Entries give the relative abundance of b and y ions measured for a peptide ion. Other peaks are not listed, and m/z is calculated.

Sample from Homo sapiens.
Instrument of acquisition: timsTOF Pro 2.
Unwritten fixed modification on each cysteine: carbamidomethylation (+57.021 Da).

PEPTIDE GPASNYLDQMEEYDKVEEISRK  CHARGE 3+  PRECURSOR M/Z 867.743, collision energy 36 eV
  313.151 : 39 b4
  390.246 : 61 y3
  427.194 : 82 b5
  494.793 : 42 y8^2
  552.306 : 76 y9^2
  590.257 : 23 b6
  632.373 : 65 y5
  633.838 : 18 y10^2
  762.881 : 65 y12^2
  818.368 : 87 b8
  828.401 : 100 y13^2
  860.484 : 79 y7
  892.430 : 55 y14^2
  949.944 : 48 y15^2
  988.579 : 51 y8
  1006.486 : 85 y16^2
  1088.017 : 35 y17^2
  1145.039 : 31 y18^2
  1188.555 : 90 y19^2
  1224.073 : 14 y20^2
  1335.552 : 14 b12

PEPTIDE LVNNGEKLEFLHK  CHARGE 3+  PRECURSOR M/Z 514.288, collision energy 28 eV
  213.160 : 86 b2
  284.172 : 100 y2
  397.256 : 57 y3
  457.777 : 49 y7^2
  522.298 : 13 y8^2
  544.324 : 80 y4
  550.809 : 84 y9^2
  607.830 : 60 y10^2
  664.852 : 65 y11^2
  673.367 : 62 y5
  714.386 : 90 y12^2
  786.451 : 59 y6
  914.546 : 27 y7
  1100.610 : 12 y9
  1144.600 : 57 b10

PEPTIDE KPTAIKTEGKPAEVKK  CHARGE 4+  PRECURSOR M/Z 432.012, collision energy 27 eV
  147.113 : 47 y1
  226.155 : 32 b2
  256.166 : 27 b5^2
  275.208 : 35 y2
  320.213 : 32 b6^2
  327.203 : 34 b3
  336.208 : 46 y6^2
  374.276 : 15 y3
  398.240 : 27 b4
  428.766 : 51 y8^2
  463.769 : 13 b9^2
  493.287 : 22 y9^2
  503.319 : 40 y4
  511.324 : 39 b5
  574.356 : 5 y5
  576.343 : 13 b11^2
  607.859 : 31 y11^2
  639.419 : 7 b6
  671.409 : 100 y6
  750.443 : 18 y14^2
  799.504 : 11 y7
  856.525 : 19 y8
  985.568 : 34 y9
  1054.625 : 23 b10
  1214.710 : 11 y11

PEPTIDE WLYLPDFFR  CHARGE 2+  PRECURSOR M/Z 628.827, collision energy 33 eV
  300.171 : 55 b2
  322.187 : 63 y2
  463.234 : 20 b3
  469.256 : 17 y3
  584.283 : 36 y4
  681.336 : 100 y5
  794.420 : 48 y6
  957.483 : 54 y7
  1070.567 : 18 y8